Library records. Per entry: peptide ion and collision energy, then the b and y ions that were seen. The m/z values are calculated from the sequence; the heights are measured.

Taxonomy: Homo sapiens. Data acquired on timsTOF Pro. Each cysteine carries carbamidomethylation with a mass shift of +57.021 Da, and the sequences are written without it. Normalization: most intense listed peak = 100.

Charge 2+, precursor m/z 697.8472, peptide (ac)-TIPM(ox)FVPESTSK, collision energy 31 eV
501.238; 11% <b4+>
551.267; 10% <y5+>
648.306; 92% <b5+>
648.320; 100% <y6+>
747.375; 22% <b6+>
747.388; 33% <y7+>
973.470; 11% <b8+>
1138.545; 10% <y10+>
1248.582; 8% <b11+>

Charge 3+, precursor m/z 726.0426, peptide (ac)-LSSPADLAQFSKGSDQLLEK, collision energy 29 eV
243.134; 45% <b2+>
389.239; 23% <y3+>
445.235; 25% <y8++>
502.324; 15% <y4+>
690.362; 17% <y12++>
726.367; 100% <b7+>
797.404; 24% <b8+>
894.444; 25% <b17++>
967.497; 24% <y18++>

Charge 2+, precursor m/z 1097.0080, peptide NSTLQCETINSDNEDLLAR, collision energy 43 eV
359.240; 62% <y3+>
416.214; 71% <b4+>
544.273; 62% <b5+>
704.303; 60% <b6+>
716.394; 41% <y6+>
830.437; 18% <y7+>
833.346; 40% <b7+>
934.393; 31% <b8+>
1047.478; 44% <b9+>
1146.539; 17% <y10+>
1161.521; 38% <b10+>
1259.623; 100% <y11+>
1360.670; 55% <y12+>

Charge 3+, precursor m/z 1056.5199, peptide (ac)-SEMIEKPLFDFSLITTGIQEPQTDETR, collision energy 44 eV
423.701; 81% <y7++>
488.223; 62% <y8++>
637.305; 55% <y11++>
690.331; 30% <b11++>
794.894; 100% <y14++>
846.395; 39% <y7+>
1161.582; 98% <b20++>
1382.175; 53% <b24++>

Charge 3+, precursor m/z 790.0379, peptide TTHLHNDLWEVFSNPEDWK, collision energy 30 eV
333.192; 34% <y2+>
337.661; 18% <y5++>
340.162; 23% <b3+>
394.682; 19% <y6++>
410.191; 17% <b7++>
448.219; 29% <y3+>
453.246; 21% <b4+>
466.733; 39% <b8++>
511.733; 16% <y8++>
559.773; 59% <b9++>
561.267; 34% <y9++>
577.262; 17% <y4+>
590.305; 11% <b5+>
624.294; 69% <b10++>
625.788; 52% <y10++>
673.828; 32% <b11++>
674.314; 100% <y5+>
704.347; 32% <b6+>
718.828; 28% <y11++>
747.362; 34% <b12++>
788.357; 50% <y6+>
790.878; 39% <b13++>
819.374; 24% <b7+>
847.900; 35% <b14++>
875.389; 51% <y7+>
932.458; 13% <b8+>
958.434; 9% <y15++>
1014.976; 11% <y16++>
1022.458; 27% <y8+>
1083.506; 13% <y17++>
1111.500; 6% <b18++>
1118.538; 14% <b9+>
1121.526; 16% <y9+>
1247.580; 14% <b10+>
1250.569; 18% <y10+>
1346.649; 14% <b11+>

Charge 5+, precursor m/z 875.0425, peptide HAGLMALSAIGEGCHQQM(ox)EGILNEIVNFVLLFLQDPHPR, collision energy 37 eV
266.125; 59% <b3+>
272.172; 43% <y2+>
291.147; 35% <b6++>
347.689; 40% <b7++>
379.209; 41% <b4+>
391.205; 75% <b8++>
483.266; 53% <b10++>
505.264; 54% <y8++>
506.283; 40% <y4+>
510.249; 36% <b5+>
581.286; 28% <b6+>
621.310; 42% <y5+>
684.824; 37% <b14++>
694.370; 49% <b7+>
741.417; 28% <y12++>
749.369; 56% <y6+>
781.403; 46% <b8+>
798.438; 37% <y13++>
817.382; 52% <b16++>
847.972; 45% <y14++>
852.440; 20% <b9+>
862.453; 10% <y7+>
881.412; 31% <b17++>
904.515; 100% <y15++>
965.524; 11% <b10+>
969.036; 25% <y16++>
1009.521; 37% <y8+>
1019.451; 43% <b19++>
1022.545; 29% <b11+>
1026.057; 43% <y17++>
1047.961; 39% <b20++>
1082.599; 32% <y18++>
1104.503; 30% <b21++>
1122.605; 30% <y9+>
1139.141; 31% <y19++>
1151.588; 22% <b12+>
1167.652; 29% <y20++>
1235.690; 20% <y10+>
1334.758; 33% <y11+>
1694.938; 26% <y14+>